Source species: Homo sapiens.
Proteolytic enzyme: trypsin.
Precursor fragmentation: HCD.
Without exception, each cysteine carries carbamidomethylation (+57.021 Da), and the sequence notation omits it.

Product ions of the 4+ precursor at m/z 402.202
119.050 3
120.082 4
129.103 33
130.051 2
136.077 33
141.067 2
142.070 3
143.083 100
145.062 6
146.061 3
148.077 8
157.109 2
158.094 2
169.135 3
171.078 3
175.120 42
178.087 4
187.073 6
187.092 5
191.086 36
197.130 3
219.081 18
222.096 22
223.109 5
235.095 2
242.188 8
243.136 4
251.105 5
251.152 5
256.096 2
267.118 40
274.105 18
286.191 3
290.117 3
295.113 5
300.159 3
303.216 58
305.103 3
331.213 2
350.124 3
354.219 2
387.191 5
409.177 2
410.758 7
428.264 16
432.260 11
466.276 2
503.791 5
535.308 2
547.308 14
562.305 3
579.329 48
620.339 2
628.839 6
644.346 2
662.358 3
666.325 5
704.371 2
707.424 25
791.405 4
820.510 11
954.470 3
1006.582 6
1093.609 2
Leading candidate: SMMYSGELKFEKR
Confidence in the match: moderate
Other candidates: AM(ox)MYSGELKFEKR [very low]
Fragment annotation, assuming the first: 175.120: y1, 303.216: y2, 432.260: y3, 579.329: y4, 707.424: y5, 354.219: y5^2+, 820.510: y6, 410.758: y6^2+, 1006.582: y8, 503.791: y8^2+, 1093.609: y9, 547.308: y9^2+, 628.839: y10^2+, 219.081: b2, 350.124: b3, 157.109: y1-18, 158.094: y1-17, 286.191: y2-17, 562.305: y4-17, 466.276: y7-18^2+, 191.086: a2, 145.062: SG internal, 187.073: GE internal, 223.109: YS-28 internal, 242.188: LK internal, 243.136: EL internal, 251.105: YS internal, 256.096: SGE-18 internal, 267.118: MY-28 internal, 274.105: SGE internal, 295.113: MY internal, 300.159: GEL internal, 387.191: SGEL internal, 120.082: immonium F, 136.077: immonium Y